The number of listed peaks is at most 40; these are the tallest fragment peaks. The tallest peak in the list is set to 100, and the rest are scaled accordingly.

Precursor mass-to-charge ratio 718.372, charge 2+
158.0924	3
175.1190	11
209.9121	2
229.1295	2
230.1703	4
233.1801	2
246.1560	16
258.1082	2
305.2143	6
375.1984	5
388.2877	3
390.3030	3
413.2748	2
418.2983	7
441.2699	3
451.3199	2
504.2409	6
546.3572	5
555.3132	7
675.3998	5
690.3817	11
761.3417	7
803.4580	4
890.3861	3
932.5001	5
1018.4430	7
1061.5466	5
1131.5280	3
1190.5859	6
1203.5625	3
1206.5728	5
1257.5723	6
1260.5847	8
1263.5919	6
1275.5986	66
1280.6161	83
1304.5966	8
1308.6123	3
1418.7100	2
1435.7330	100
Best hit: (tmtpro)-LQEQEEEAR
Confidence: confident
Share of listed intensity explained: 47%; Backbone bonds with an ion: 8 of 8; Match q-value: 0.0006; Protein: Rho guanine nucleotide exchange factor 18 isoform X1 (ARHGEF18, A0A9F5J0W5); Location: 1121-1129; Protein's organism: Python bivittatus; Observed mass: 1434.729 Da; Order not fixed by the main ion series: none
Interpreted peaks:
158.0924 y1-NH3
175.1190 y1
229.1295 y2-NH3
246.1560 y2
305.2143 intact tag
375.1984 y3
390.3030 a1
418.2983 b1
504.2409 y4
546.3572 b2
675.3998 b3
761.3417 y6
803.4580 b4
890.3861 y7
932.5001 b5
1018.4430 y8
1061.5466 b6
1190.5859 b7
1435.7330 precursor

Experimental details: The sample was sourced from Python bivittatus. Sample details: material: heart ventricle tissue; mixed: pooled feeding timepoints (TMT multiplex). The digestion used trypsin. Data were collected on Q Exactive HF-X. Charge deconvolution was applied to those fragments whose charge was readable.